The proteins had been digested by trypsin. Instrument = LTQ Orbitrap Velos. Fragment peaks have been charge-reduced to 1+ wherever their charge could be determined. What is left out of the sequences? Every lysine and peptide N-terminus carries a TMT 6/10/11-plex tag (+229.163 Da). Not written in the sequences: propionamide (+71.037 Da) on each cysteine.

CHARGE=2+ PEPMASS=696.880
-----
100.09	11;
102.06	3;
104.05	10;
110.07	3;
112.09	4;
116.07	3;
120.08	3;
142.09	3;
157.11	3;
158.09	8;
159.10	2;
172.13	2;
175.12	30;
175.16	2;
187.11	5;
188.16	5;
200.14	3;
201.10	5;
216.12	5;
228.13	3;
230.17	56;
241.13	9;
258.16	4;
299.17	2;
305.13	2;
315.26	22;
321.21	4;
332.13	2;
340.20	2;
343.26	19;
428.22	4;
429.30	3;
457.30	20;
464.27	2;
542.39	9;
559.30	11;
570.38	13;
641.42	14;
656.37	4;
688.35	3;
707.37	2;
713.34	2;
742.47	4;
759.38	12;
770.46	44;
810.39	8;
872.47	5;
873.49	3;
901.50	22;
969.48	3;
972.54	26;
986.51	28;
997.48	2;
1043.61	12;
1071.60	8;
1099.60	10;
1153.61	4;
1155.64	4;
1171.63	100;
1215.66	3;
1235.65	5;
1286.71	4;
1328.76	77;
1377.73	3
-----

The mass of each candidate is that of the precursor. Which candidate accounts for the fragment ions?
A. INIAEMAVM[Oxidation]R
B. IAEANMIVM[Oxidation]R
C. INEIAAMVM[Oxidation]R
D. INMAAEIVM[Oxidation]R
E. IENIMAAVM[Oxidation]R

Answer: A
b and y ions matched to peaks: 9 for A, 4 for B, 6 for C, 5 for D and 5 for E.

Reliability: 99%
Matched peaks: y1+ +R = 175.12, b1+ +I = 343.26, b2+ +N = 457.30, b3+ +I = 570.38, b4+ +A = 641.42, b5+ +E = 770.46, b6+ +M = 901.50, b7+ +A = 972.54, b8+ +V = 1071.60, y1-H2O+ = 157.11, y1-NH3+ = 158.09, y2-CH4SO+ = 258.16, y2-NH3+ = 305.13, y5-CH4SO+ = 559.30, y6-CH4SO+ = 688.35, y7-CH4SO+ = 759.38, y8-CH4SO+ = 872.47, y9-CH4SO+ = 986.51, a1+ = 315.26, a2+ = 429.30, a3+ = 542.39, a5+ = 742.47, a8+ = 1043.61, NIA internal = 299.17, AEM internal = 332.13, imm. E = 102.06, imm. M = 104.05, imm. R-NH3 = 112.09, intact tag = 230.17